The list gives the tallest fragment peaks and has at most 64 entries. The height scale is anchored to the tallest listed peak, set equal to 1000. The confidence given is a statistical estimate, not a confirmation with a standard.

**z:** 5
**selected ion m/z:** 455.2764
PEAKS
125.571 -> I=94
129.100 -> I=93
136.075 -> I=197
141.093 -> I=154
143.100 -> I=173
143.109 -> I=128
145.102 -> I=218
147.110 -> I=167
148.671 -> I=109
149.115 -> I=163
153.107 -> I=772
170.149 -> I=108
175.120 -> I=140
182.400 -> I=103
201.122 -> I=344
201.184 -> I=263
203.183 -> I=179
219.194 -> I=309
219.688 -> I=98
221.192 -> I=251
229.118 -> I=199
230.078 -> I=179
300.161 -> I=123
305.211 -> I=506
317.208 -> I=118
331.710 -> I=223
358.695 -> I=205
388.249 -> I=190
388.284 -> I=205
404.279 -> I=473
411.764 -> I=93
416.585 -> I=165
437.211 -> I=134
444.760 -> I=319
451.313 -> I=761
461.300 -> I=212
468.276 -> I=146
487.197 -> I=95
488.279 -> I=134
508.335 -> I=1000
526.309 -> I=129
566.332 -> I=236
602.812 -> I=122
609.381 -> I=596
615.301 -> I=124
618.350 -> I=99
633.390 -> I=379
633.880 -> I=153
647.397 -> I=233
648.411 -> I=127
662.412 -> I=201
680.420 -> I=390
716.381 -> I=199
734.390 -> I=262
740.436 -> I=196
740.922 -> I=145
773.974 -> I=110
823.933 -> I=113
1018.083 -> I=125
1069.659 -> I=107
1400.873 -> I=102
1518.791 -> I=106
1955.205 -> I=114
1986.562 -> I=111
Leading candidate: (+304.21)-VNDTVK(+304.21)VDLATGK(+304.21) [99%]
Formula: C79[13C]21H174N25[15N]3O30 | Theoretical neutral mass: 2271.3566 Da | Mass error: -4.8 ppm | Bonds covered: 8 of 12 | From protein: 40S ribosomal protein S4 (PHATRDRAFT_17324, B7FNY3) | Observed mass: 2271.346 Da
Matched peaks: 305.211: whole tag, 331.710: y(4)-18^2, 388.249: y(5)-18^2, 404.279: b(1), 451.313: y(1), 508.335: y(2), 609.381: y(3), 633.390: b(6)^2, 647.397: internal K(+304.21)VD, 662.412: y(4)-18, 680.420: y(4), 716.381: b(4)-18, 734.390: b(4), 740.436: b(8)^2

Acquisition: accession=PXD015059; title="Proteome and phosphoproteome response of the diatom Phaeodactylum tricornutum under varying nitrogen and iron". Sample: Phaeodactylum tricornutum. Recorded for this sample: material: cells. Protease used: trypsin. The data come from LTQ Orbitrap Velos.